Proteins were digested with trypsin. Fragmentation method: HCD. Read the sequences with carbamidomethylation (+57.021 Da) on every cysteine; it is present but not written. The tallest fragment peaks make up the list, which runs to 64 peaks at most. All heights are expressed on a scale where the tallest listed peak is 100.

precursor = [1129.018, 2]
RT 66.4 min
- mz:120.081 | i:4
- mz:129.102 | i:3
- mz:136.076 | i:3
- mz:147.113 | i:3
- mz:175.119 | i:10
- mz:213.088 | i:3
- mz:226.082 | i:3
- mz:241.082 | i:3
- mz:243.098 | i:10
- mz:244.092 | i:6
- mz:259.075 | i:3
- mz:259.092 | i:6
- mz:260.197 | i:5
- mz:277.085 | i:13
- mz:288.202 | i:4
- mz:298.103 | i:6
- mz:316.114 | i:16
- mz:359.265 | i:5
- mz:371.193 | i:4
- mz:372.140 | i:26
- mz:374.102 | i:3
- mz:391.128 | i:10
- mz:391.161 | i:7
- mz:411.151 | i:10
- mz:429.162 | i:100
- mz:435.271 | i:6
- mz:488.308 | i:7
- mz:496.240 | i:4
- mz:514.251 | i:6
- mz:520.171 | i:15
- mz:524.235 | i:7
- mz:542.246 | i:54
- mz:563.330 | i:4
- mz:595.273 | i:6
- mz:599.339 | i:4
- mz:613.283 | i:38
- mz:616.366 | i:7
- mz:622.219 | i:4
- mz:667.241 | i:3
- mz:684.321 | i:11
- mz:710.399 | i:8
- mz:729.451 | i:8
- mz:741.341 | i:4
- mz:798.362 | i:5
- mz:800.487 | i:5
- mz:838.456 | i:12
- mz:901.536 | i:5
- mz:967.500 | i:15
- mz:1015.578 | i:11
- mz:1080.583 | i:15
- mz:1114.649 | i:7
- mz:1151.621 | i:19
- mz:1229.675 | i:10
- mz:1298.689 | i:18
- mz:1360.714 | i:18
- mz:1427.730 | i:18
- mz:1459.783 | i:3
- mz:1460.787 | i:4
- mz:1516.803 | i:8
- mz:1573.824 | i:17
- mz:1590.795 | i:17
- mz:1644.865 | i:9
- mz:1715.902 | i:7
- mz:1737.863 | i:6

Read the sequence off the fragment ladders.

Since the precursor at m/z 1129.018 has charge 2+, its neutral mass is 2256.021 Da.

y-ion ladder, read starting at the C-terminus, from H2O plus a proton (19.018):
y1 175.119: +156.101 = R
y2 288.202: +113.083 = L/I
y3 435.271: +147.069 = F
y4 563.330: +128.059 = Q
y5 710.399: +147.069 = F
y6 838.456: +128.057 = Q
y7 967.500: +129.044 = E
y8 1080.583: +113.083 = L/I
y9 1151.621: +71.038 = A
y10 1298.689: +147.068 = F
y11 1427.730: +129.041 = E
y12 1590.795: +163.065 = Y
y13 1737.863: +147.068 = F
Subtracting the last y ion from MH+: 519.17 = an unassigned stretch

The b-ion series, read from the N-terminus, with a start of 1.007 (one proton):
b2 277.085: +276.078 = a gap that could be E + M(+15.99)
b3 391.128: +114.043 = N
b4 520.171: +129.043 = E
b5 667.241: +147.070 = F

Combined: [276.078]NEFYEFALEQFQFLR. These steps give only the mass of each gap. Read L as L or I.

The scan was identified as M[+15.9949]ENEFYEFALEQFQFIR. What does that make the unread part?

The gap of 276.078 is M[+15.9949]E, calculated 276.078.
Total: 2256.020 Da calculated, 2256.021 Da from the precursor.

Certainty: 99%
Fragment matches:
| m/z | ion |
|---|---|
| 120.081 | immonium F |
| 136.076 | immonium Y |
| 175.119 | y1+ |
| 213.088 | b2-CH4SO+ |
| 259.075 | b2-H2O+ |
| 277.085 | b2+ |
| 288.202 | y2+ |
| 371.193 | internal LEQ |
| 374.102 | b3-NH3+ |
| 391.128 | b3+ |
| 391.161 | internal NEF |
| 435.271 | y3+ |
| 520.171 | b4+ |
| 563.330 | y4+ |
| 667.241 | b5+ |
| 710.399 | y5+ |
| 838.456 | y6+ |
| 967.500 | y7+ |
| 1080.583 | y8+ |
| 1151.621 | y9+ |
| 1298.689 | y10+ |
| 1427.730 | y11+ |
| 1590.795 | y12+ |
| 1737.863 | y13+ |